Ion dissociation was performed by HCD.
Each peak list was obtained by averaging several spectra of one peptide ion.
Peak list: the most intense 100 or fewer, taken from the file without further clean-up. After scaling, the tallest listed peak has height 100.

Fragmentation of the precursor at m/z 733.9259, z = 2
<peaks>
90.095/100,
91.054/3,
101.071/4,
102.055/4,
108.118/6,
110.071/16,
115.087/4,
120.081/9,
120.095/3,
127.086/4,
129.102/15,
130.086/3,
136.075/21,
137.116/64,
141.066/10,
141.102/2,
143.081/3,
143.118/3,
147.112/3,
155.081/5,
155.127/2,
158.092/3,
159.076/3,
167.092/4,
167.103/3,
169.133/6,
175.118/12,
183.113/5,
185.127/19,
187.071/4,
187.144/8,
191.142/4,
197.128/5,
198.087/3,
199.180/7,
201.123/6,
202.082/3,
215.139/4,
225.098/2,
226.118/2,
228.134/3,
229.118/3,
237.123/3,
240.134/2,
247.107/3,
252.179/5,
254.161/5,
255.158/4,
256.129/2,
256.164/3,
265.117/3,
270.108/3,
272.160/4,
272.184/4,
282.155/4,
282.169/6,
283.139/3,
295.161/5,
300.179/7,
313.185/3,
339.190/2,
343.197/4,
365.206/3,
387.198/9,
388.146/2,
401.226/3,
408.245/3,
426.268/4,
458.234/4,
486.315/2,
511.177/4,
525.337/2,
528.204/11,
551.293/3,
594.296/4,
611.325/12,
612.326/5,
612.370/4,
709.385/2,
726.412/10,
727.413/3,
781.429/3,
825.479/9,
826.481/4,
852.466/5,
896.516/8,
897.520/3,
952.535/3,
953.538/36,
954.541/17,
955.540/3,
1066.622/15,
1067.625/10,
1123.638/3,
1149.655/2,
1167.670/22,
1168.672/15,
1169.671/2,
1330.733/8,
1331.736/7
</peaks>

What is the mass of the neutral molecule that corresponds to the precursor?
That works out to 1465.837 Da: (m/z − 1.00728) × 2.

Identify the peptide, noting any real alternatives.
#1 K(+8.01)YTLGAVNSVIQR(+10.01) | 99%

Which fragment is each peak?
185.127 -> y1; 313.185 -> y2; 426.268 -> y3; 525.337 -> y4; 612.370 -> y5; 726.412 -> y6; 825.479 -> y7; 896.516 -> y8; 953.538 -> y9; 1066.622 -> y10; 1167.670 -> y11; 1330.733 -> y12; 300.179 -> b2; 401.226 -> b3; 709.385 -> y6-NH3; 1149.655 -> y11-H2O; 282.169 -> b2-H2O; 272.184 -> a2; 228.134 -> internal-GAV; 272.160 -> internal-TLG; 343.197 -> internal-TLGA; 101.071 -> imm(Q); 136.075 -> imm(Y); 727.413 -> y6 13C; 826.481 -> y7 13C; 897.520 -> y8 13C; 954.541 -> y9 13C; 955.540 -> y9 13C2; 1067.625 -> y10 13C; 1168.672 -> y11 13C; 1169.671 -> y11 13C2; 1331.736 -> y12 13C